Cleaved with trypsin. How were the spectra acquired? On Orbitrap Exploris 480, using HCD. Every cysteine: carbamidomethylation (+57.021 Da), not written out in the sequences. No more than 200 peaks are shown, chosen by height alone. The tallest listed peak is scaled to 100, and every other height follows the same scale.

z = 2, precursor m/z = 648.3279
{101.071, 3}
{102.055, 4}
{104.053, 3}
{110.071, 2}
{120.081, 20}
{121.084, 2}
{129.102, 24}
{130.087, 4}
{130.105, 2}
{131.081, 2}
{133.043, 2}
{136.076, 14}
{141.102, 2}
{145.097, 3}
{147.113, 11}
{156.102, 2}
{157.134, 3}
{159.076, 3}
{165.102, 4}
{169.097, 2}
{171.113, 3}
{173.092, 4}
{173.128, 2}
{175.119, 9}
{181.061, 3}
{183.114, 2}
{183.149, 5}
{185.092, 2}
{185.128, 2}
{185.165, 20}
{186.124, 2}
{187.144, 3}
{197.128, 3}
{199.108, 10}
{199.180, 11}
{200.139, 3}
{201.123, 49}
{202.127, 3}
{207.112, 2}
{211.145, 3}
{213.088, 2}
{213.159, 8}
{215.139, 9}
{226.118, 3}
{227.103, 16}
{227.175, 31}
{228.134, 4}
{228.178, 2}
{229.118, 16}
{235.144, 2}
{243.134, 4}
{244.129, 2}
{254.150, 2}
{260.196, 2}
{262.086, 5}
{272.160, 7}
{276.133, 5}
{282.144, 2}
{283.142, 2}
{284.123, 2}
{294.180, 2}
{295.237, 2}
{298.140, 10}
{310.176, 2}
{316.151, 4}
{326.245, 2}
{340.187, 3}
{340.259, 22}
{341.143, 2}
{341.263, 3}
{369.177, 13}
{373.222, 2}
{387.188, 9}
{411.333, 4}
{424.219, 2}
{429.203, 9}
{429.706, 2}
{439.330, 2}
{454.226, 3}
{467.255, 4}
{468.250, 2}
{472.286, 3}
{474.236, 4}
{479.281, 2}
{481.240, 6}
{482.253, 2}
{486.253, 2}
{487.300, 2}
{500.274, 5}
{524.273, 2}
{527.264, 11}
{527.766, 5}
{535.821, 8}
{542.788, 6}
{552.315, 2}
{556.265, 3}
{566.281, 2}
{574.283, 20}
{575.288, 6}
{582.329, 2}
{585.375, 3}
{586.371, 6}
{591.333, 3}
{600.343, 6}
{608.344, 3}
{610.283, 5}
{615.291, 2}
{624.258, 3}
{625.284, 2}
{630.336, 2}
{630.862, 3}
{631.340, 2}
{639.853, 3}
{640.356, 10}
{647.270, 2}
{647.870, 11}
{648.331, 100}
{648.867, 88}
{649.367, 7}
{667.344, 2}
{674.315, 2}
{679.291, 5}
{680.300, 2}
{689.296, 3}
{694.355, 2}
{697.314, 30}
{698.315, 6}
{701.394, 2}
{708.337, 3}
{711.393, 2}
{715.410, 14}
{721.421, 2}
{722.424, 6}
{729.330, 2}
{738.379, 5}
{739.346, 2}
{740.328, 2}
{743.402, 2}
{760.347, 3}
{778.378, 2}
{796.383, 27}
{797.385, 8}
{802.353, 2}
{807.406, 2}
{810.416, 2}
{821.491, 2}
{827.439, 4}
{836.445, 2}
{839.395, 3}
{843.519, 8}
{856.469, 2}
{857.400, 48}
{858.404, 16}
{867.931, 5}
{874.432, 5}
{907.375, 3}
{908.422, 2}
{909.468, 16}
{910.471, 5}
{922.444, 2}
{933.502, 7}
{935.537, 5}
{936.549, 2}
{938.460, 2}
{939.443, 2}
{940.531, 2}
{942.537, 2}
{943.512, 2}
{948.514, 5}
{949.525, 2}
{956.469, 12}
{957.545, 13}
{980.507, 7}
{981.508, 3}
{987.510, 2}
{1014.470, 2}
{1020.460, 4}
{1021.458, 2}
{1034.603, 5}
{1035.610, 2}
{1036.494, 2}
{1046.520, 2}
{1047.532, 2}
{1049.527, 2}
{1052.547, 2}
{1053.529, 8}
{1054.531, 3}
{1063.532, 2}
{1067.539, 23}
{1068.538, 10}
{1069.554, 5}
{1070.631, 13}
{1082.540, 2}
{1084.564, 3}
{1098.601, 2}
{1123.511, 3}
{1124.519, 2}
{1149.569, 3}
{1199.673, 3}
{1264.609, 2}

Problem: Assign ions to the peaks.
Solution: 147.113 y1, 310.176 y2, 424.219 y3, 481.240 y4, 610.283 y5, 697.314 y6, 796.383 y7, 909.468 y8, 980.507 y9, 1067.539 y10, 229.118 b2, 316.151 b3, 387.188 b4, 500.274 b5, 129.102 y1-H2O, 130.087 y1-NH3, 778.378 y7-H2O, 1049.527 y10-H2O, 298.140 b3-H2O, 369.177 b4-H2O, 201.123 a2, 648.331 prec²⁺, 254.150 internal ISA-H2O, 272.160 internal ISA, 102.055 immonium E, 136.076 immonium Y, 130.105 y1-H2O isotope, 202.127 a2 isotope, 698.315 y6 isotope, 797.385 y7 isotope, 910.471 y8 isotope, 981.508 y9 isotope, 1068.538 y10 isotope

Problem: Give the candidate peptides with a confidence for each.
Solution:
1) DISALVSEGNYK, very strong, 99%
Further peaks fit a co-eluting peptide: LLLVPADPQDSK, charge 2, m/z 648.36; its peaks: 227.175 b2, 340.259 b3, 439.330 b4, 574.283 y5, 760.347 y7, 857.400 y8, 956.469 y9, 1069.554 y10